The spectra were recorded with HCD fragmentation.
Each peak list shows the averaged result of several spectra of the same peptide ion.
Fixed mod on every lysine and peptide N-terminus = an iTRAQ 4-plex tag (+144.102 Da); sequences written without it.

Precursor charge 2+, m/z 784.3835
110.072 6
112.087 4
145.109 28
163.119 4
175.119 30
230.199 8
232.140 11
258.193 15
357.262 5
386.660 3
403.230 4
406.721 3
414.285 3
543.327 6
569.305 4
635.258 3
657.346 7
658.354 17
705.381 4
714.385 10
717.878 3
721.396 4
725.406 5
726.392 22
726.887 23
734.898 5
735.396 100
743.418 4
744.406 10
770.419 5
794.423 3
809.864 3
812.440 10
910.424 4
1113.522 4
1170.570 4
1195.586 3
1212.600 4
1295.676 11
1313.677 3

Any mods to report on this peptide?
Yes. To be listed: phosphorylation on S6.

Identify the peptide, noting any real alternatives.
  IVGEDS[+79.9663]PSRLDR (prob. 0.99)

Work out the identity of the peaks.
{"735.396": "p-H3PO4^2", "175.119": "y1", "145.109": "tag ion", "726.392": "y6-NH3", "658.354": "b5", "258.193": "b1", "1295.676": "b11-H3PO4", "812.440": "y7-H3PO4", "230.199": "a1", "543.327": "b4", "725.406": "y6-H2O", "357.262": "b2", "743.418": "y6", "569.305": "int PSRLD", "403.230": "y3", "910.424": "y7", "1113.522": "y10-H3PO4", "112.087": "Imm-R-NH3", "1212.600": "y11-H3PO4", "406.721": "y7-H3PO4^2", "414.285": "b3"}